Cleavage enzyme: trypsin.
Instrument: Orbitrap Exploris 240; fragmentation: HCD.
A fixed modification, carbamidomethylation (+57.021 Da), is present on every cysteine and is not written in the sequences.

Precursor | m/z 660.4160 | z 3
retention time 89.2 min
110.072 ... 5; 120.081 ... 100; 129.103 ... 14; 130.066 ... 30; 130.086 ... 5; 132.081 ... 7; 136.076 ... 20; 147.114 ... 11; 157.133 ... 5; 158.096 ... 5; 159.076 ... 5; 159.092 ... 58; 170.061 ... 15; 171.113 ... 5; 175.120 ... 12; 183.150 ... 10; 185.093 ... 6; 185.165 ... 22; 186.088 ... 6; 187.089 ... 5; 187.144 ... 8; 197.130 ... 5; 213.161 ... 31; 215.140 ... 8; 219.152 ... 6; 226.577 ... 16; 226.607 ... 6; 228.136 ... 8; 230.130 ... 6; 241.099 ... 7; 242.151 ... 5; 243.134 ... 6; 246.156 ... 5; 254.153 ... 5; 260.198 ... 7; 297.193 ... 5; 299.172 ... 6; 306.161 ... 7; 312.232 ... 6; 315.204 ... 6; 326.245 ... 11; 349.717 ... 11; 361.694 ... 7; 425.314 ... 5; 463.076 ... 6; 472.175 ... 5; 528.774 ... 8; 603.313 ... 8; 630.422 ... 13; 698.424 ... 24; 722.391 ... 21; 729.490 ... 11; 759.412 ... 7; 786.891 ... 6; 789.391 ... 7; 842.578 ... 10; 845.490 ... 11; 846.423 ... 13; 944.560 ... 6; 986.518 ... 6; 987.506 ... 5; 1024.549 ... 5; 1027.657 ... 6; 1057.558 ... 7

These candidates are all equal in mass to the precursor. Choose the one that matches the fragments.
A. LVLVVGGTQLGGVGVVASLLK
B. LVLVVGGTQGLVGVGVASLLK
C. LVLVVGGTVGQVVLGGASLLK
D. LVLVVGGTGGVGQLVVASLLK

Answer: D

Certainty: high
Assigned peaks: 129.10 [y1-18], 130.09 [y1-17], 147.11 [y1], 185.17 [a2], 187.14 [y3^2], 213.16 [b2], 260.20 [y2], 326.25 [b3], 425.31 [b4], 630.42 [y6], 729.49 [y7], 842.58 [y8], 1027.66 [y10]